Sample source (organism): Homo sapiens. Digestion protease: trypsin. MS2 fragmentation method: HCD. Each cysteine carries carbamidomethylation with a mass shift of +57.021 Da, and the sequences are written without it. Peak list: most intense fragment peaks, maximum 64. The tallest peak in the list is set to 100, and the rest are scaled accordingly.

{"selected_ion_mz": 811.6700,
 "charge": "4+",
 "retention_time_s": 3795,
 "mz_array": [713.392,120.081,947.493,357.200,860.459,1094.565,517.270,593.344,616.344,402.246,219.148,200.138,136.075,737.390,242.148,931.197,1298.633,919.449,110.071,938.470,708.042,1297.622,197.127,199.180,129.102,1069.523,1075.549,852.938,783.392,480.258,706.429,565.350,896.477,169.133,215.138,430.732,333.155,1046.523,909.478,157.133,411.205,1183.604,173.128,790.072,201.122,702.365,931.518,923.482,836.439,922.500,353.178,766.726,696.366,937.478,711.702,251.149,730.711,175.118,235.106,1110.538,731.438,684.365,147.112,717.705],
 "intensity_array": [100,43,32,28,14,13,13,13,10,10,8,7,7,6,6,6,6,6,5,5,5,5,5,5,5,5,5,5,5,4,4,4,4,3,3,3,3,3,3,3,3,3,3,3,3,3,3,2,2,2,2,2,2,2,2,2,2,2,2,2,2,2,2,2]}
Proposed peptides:
* AGLTHIITM[Oxidation]DLHQKEIQGFFSFPVDNLR (99%)
PTMs: oxidation on M9 | Elemental formula: C147H227N39O42S | Theoretical neutral mass: 3242.6547 Da | Precursor neutral mass: 3242.651 Da
Peak assignments:
175.118 → y1
402.246 → y3
517.270 → y4
616.344 → y5
713.392 → y6
357.200 → y6(2+)
860.459 → y7
430.732 → y7(2+)
947.493 → y8
1094.565 → y9
1298.633 → y11
242.148 → b3
480.258 → b5
593.344 → b6
706.429 → b7
1069.523 → b10
852.938 → b15(2+)
909.478 → b16(2+)
1075.549 → b19(2+)
696.366 → y6-NH3
1183.604 → b21-H2O(2+)
169.133 → internal PV-CO
197.127 → internal PV
215.138 → internal LT
235.106 → internal FS
251.149 → internal HI
333.155 → internal QGF
110.071 → imm(H)
120.081 → imm(F)